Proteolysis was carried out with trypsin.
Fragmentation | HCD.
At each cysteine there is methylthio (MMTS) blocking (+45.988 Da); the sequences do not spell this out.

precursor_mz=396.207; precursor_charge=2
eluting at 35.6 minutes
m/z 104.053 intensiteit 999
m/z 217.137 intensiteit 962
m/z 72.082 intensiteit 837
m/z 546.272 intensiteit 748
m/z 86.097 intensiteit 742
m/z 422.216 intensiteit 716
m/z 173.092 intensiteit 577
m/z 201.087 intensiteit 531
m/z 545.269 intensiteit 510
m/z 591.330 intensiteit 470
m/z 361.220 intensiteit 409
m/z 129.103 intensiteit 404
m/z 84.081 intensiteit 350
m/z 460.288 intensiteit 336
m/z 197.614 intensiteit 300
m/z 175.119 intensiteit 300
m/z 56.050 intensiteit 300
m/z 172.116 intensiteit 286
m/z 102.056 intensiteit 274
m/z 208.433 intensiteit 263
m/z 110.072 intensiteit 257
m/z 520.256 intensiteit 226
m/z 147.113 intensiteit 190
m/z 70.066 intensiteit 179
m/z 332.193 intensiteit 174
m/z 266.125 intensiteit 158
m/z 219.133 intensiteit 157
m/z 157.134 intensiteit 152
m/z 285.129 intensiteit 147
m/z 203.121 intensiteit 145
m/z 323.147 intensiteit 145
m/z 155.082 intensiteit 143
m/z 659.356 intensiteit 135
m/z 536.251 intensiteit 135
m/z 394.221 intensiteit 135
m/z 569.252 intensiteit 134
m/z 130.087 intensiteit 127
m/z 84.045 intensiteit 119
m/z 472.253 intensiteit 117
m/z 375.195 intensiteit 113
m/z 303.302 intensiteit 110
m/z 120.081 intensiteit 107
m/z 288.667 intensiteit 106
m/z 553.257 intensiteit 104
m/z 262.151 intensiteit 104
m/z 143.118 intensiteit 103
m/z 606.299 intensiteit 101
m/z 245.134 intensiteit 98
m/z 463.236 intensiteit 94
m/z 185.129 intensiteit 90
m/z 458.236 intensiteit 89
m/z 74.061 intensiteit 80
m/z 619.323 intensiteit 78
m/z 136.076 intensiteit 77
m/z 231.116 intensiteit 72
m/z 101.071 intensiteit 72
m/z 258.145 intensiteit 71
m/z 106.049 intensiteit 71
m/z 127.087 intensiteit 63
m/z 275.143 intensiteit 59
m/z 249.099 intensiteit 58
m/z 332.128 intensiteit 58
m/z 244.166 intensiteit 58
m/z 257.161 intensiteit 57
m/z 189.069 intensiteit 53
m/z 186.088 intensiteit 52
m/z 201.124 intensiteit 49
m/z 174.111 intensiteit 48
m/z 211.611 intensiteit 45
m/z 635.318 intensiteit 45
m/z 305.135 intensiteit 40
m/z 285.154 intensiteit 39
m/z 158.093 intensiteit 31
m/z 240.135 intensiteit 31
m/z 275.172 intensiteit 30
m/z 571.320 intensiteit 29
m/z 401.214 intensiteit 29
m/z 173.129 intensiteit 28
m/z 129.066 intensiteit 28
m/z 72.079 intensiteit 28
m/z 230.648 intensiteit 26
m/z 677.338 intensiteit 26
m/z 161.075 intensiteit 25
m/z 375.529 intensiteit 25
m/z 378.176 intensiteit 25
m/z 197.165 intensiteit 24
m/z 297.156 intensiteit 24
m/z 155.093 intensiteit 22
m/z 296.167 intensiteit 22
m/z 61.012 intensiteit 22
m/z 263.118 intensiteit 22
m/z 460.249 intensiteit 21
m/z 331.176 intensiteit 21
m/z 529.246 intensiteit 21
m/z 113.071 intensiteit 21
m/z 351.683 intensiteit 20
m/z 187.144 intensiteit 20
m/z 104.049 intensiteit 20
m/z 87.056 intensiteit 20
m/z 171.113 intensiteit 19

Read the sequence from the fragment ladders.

The precursor ion at m/z 396.207 carries charge 2+, so its neutral mass is 790.399 Da.

y series from the C-terminal end, starting value H2O + H+ (19.018):
y1 175.119: +156.101 = R
y2 262.151: +87.032 = S
y3 361.220: +99.069 = V
y4 460.288: +99.068 = V
y5 591.330: +131.042 = M
What remains between the final y ion and the whole peptide (MH+)? 200.08 = a gap, perhaps A + E

b series, N-terminal end first, starting from the mass of a proton (1.007):
b2 201.087: +200.080 = a gap, perhaps A + E
b3 332.128: +131.041 = M

These steps get as far as {200.080}MVVSR, leaving the gaps open.

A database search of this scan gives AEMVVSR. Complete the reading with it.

200.080: AE, 200.080 by calculation
Total: 790.401 Da calculated, 790.399 Da from the precursor.

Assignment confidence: probable
Matched peaks:
- y(1)+, 175.12
- y(2)+, 262.15
- y(3)+, 361.22
- y(4)+, 460.29
- y(4)++, 230.65
- y(5)+, 591.33
- y(5)++, 296.17
- b(2)+, 201.09
- b(3)+, 332.13
- y(1)-NH3+, 158.09
- y(6)-H2O++, 351.68
- a(2)+, 173.09
- Imm-V, 72.08
- Imm-E-H2O, 84.05
- Imm-E, 102.06
- Imm-M, 104.05